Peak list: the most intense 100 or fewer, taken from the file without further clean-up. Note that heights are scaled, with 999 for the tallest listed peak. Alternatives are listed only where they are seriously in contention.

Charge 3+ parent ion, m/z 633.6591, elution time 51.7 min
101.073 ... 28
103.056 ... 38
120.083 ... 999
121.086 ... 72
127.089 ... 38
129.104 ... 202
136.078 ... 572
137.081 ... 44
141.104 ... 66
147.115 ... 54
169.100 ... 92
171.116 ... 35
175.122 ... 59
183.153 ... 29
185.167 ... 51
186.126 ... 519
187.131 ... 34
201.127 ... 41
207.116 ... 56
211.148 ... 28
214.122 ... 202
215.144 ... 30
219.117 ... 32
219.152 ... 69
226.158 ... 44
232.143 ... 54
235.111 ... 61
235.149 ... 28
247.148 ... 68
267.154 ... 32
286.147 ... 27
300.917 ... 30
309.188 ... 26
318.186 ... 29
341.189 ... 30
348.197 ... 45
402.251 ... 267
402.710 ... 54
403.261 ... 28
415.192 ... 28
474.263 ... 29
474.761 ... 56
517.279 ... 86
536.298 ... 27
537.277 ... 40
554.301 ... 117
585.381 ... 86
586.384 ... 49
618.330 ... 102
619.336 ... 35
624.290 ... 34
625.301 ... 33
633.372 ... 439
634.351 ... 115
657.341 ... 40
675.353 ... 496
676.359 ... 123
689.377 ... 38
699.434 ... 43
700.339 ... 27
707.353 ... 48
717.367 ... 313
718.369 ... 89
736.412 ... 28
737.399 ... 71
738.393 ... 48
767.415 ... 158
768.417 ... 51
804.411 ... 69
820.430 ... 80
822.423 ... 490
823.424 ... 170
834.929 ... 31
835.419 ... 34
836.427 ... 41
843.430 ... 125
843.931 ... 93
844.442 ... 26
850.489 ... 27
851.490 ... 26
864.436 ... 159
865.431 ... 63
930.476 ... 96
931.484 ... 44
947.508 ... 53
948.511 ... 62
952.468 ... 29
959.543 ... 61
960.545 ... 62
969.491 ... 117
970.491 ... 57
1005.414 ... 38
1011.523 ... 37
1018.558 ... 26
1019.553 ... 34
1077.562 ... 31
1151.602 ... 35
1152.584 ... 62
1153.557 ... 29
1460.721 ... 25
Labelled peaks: 120.083 -> F immonium, 121.086 -> F immonium M+1, 136.078 -> Y immonium, 137.081 -> Y immonium M+1, 171.116 -> internal GL, 175.122 -> y1, 186.126 -> a2, 187.131 -> a2 M+1, 214.122 -> b2, 226.158 -> internal PK, 232.143 -> y2, 318.186 -> b6-H2O²⁺, 341.189 -> internal PKD, 402.251 -> y4, 402.710 -> y8-H2O²⁺, 517.279 -> y5, 537.277 -> b5-NH3, 554.301 -> b5, 618.330 -> y6, 619.336 -> y6 M+1, 657.341 -> y7-H2O, 675.353 -> y7, 676.359 -> y7 M+1, 717.367 -> internal PKDVNY, 718.369 -> internal PKDVNY M+1, 767.415 -> b7, 768.417 -> b7 M+1, 804.411 -> y8-H2O, 822.423 -> y8, 823.424 -> y8 M+1, 843.430 -> y15²⁺, 843.931 -> y15²⁺ M+1, 930.476 -> b8, 931.484 -> b8 M+1, 952.468 -> y9-NH3, 969.491 -> y9, 970.491 -> y9 M+1
Likeliest peptide: NVPKDVNYFFGTDGLGR (0.99)
Modifications: none
Molecular formula: C86H127N23O26
Calculated monoisotopic mass: 1897.9323 Da
Error: +12.2 ppm
Matched intensity: 63%
Bonds covered: 11 of 16
Observed mass: 1897.955 Da
Stretches of unproven order: N1-V2, P3-D5, V6-N7, G14-L15

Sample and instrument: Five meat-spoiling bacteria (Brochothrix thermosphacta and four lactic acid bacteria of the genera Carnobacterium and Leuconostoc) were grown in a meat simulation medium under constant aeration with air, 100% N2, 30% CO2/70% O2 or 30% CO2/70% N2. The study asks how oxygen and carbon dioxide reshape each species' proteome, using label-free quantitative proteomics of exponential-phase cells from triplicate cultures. Conditions of this sample: material: bacterial cells; medium: meat simulation medium; time: exponential growth phase. Enzyme: trypsin. Spectra from Q Exactive HF-X, fragmentation method HCD.